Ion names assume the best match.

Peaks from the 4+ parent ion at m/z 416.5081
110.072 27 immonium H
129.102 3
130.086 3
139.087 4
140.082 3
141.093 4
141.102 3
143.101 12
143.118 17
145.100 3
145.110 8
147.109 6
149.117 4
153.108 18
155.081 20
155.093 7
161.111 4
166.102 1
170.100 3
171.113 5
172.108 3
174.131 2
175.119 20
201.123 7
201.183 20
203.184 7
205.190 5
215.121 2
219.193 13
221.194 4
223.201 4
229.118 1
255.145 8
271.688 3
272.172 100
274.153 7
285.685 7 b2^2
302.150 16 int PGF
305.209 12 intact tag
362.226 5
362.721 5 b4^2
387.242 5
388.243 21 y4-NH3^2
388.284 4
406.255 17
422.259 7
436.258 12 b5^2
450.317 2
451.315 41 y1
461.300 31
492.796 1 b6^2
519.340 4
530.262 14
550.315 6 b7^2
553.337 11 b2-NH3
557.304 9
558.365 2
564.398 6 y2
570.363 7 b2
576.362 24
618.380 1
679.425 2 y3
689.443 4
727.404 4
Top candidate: HK[+304.2054]PGFLDLK[+304.2054]
P(correct): 99%
Modified residues: an iTRAQ 8-plex tag on K2 and an iTRAQ 8-plex tag on K9 | Cleavages seen: 6 of 8 | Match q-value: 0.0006 | Observed mass: 1662.003 Da

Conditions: For digestion, trypsin was used. MS instrument: Q Exactive.